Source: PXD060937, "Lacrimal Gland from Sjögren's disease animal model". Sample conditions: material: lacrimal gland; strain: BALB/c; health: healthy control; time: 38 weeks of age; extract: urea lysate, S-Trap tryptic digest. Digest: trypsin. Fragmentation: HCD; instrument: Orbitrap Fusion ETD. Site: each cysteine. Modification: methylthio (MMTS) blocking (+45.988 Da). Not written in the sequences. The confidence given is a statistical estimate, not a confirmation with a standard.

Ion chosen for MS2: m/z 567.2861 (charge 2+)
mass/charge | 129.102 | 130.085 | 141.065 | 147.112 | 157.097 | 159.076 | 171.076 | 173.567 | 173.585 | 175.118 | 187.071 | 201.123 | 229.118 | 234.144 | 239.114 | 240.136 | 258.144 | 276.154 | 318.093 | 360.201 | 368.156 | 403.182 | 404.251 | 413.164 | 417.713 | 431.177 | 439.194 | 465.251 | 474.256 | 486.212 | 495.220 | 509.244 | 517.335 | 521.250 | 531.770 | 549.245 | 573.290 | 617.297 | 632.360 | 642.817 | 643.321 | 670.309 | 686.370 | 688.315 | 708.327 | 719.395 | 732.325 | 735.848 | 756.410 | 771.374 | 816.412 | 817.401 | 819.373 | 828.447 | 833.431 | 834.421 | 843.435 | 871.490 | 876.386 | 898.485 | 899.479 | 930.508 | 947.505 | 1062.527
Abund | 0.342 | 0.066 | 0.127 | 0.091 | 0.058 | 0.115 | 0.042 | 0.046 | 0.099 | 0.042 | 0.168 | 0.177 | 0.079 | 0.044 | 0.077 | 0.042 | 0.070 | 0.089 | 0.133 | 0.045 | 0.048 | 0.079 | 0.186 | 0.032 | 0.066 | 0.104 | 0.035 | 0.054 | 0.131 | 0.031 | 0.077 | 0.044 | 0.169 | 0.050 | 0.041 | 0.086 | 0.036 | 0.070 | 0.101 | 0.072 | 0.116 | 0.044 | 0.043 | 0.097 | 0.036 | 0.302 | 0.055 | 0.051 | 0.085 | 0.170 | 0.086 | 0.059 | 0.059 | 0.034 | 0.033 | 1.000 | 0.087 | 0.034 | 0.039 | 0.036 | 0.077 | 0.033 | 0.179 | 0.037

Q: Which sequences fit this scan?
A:
1. ADLN(+0.98)SDIKEK, 0.99

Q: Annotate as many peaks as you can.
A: y1-H2O (129.102), y1-NH3 (130.085), y1 (147.112), a2 (159.076), b2 (187.071), int(DL-CO) (201.123), int(DL) (229.118), y2-H2O (258.144), y2 (276.154), int(N(+0.98)SD) (318.093), y6^2 (360.201), y3 (404.251), y7^2 (417.713), int(DLN(+0.98)S) (431.177), y8-H2O^2 (465.251), y8^2 (474.256), y4 (517.335), y9^2 (531.770), y5 (632.360), y6 (719.395), y7-H2O (816.412), y7-NH3 (817.401), y7 (834.421), y8 (947.505), y9 (1062.527)

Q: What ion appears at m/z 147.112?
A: The peak at m/z 147.112 is y1: the last residue (K), charge 1+.